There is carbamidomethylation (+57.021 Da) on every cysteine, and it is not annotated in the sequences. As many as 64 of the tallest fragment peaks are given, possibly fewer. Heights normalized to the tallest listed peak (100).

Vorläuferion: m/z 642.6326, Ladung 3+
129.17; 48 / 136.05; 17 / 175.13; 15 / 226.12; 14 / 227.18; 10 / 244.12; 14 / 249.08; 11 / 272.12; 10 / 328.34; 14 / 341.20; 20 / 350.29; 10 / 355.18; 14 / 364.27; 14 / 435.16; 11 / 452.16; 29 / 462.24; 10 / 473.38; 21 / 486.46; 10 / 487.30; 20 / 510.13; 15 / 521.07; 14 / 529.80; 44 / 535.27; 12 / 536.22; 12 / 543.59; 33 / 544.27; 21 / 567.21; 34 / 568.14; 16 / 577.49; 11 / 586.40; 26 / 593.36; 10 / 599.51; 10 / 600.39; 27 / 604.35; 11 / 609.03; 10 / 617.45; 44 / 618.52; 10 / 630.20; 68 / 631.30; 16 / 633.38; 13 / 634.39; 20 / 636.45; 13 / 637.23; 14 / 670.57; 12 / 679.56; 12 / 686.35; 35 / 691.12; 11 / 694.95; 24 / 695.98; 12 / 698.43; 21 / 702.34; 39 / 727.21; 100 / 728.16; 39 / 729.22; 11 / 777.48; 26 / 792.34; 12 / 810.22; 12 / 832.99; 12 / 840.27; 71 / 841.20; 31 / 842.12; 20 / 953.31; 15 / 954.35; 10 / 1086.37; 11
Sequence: DKEHGKDYLLCDYNR
Certainty: confident
Formula: C82H124N24O28S
Monoisotopic mass: 1924.8738 Da
Explained intensity: 41%
Bonds covered: 8 of 14
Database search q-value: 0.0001
Protein match: F-actin-capping protein subunit beta (cpb, P48603)
Protein positions: 52-66
Organism: Drosophila melanogaster
Neutral mass: 1924.876 Da
Order not fixed by the main ion series: D1-K2, G5-Y8, C11-D12, Y13-N14
Fragment matches: imm Y 136.05; y1 175.13; b2 244.12; y2-NH3 272.12; y5(2+) 364.27; y3-NH3 435.16; y3 452.16; b8(2+) 487.30; b4 510.13; b9(2+) 543.59; y4 or b5 567.21; b10(2+) 600.39; y5 727.21; y5 iso1 728.16; y12(2+) 777.48; b7-H2O 792.34; y6 840.27; y6 iso1 841.20; y7 953.31; y7 iso1 954.35; b9 1086.37

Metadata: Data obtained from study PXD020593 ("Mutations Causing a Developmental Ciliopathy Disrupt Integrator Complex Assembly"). Organisms in this study: Drosophila melanogaster and Homo sapiens. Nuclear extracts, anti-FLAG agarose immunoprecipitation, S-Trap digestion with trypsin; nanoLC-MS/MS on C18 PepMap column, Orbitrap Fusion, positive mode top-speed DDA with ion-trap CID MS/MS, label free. Sample details: strain: S2. Digestion was done with trypsin. Data acquired on Orbitrap Fusion. Fragment tolerance: 0.5 m/z.